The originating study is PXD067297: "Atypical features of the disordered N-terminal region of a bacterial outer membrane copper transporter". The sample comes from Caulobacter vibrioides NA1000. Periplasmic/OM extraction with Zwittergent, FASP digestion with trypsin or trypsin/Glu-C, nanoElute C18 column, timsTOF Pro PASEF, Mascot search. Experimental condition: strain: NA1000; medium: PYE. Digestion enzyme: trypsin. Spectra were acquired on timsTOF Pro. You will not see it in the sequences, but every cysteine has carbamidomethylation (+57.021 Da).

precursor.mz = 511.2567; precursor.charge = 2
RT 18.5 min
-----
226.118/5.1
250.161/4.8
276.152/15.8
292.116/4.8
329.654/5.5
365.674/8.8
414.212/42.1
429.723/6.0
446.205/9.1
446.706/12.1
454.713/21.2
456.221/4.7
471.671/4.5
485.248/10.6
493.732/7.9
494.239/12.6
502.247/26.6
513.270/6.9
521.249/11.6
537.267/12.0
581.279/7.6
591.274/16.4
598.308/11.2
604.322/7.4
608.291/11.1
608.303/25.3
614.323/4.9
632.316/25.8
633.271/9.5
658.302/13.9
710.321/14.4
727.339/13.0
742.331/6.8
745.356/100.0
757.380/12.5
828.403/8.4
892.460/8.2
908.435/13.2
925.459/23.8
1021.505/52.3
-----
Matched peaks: 276.15 y2; 537.27 y4; 608.30 y5; 745.36 y6; 908.44 y7; 454.71 y7++; 414.21 b3; 485.25 b4; 632.32 b5; 591.27 y5-NH3; 727.34 y6-H2O; 446.21 y7-NH3++; 604.32 a5; 502.25 p-H2O++; 1021.51 p
Proposed peptide: LYHAFNKE
Match confidence: 0.99
Other contenders: none close
PTMs: none
Molecular formula: C48H68N12O13
Calculated mass: 1020.5029 Da
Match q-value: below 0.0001
Source protein: Ribonucleoside-diphosphate reductase subunit beta (CCNA_00261, A0A0H3C4U9)
Location: 211-218
Organism: Caulobacter vibrioides
Neutral mass: 1020.499 Da
Specificity: one end was not made by the enzyme